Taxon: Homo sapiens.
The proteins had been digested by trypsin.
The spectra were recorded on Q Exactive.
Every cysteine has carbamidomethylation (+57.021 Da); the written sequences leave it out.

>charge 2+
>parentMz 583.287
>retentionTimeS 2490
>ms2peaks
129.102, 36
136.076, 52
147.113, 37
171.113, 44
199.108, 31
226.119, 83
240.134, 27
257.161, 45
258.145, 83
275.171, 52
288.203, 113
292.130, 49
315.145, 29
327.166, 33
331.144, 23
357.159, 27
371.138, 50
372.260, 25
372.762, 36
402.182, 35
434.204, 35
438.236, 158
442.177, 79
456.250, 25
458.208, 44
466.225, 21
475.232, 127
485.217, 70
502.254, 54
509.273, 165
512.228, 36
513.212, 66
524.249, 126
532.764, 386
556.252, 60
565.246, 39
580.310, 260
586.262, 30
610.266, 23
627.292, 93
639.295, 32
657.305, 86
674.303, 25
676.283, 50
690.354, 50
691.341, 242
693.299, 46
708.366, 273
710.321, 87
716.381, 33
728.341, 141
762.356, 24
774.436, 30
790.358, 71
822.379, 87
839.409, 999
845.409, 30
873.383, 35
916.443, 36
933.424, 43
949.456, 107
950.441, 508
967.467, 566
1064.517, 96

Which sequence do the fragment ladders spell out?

Precursor neutral mass is 1164.559 Da (m/z 583.287, charge state 2+).

For the y series, read from the C-terminus and start from water plus a proton (19.018):
y1 147.113: +128.095 = K
y2 275.171: +128.058 = Q
y3 438.236: +163.065 = Y
y4 509.273: +71.037 = A
y5 580.310: +71.037 = A
y6 708.366: +128.056 = Q
y7 839.409: +131.043 = M
y8 967.467: +128.058 = Q
y9 1064.517: +97.050 = P
Final y -> MH+: 101.05 = T

Reading from the N-terminal end, the b series starts at a proton (1.007):
b2 199.108: +198.101 = a gap (could be P + T, in either order)
b3 327.166: +128.058 = Q
b4 458.208: +131.042 = M
b5 586.262: +128.054 = Q
b6 657.305: +71.043 = A
b7 728.341: +71.036 = A
From the last b ion to the whole peptide (MH+, less water): 419.22 = a stretch of undetermined residues

TPQMQAAYQK matches; calculated mass 1164.560 Da.

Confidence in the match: 0.99
Peak annotations:
m/z 839.41: y7
m/z 967.47: y8
m/z 950.44: y8-NH3
m/z 532.76: y9^2
m/z 708.37: y6
m/z 580.31: y5
m/z 691.34: y6-NH3
m/z 509.27: y4
m/z 438.24: y3
m/z 728.34: b7
m/z 524.25: y9-NH3^2
m/z 1064.52: y9
m/z 627.29: int(PQMQAA)
m/z 822.38: y7-NH3
m/z 657.31: b6
m/z 226.12: int(PQ)
m/z 258.15: y2-NH3
m/z 485.22: int(PQMQ)
m/z 556.25: int(PQMQA)
m/z 275.17: y2
m/z 136.08: Y immonium
m/z 292.13: int(YQ)
m/z 257.16: y2-H2O
m/z 458.21: b4
m/z 171.11: a2
m/z 147.11: y1
m/z 129.10: y1-H2O
m/z 434.20: int(QAAY)
m/z 402.18: int(MQAA)
m/z 327.17: b3
m/z 639.30: b6-H2O
m/z 199.11: b2
m/z 586.26: b5
m/z 357.16: int(PQM)
m/z 331.14: int(MQA)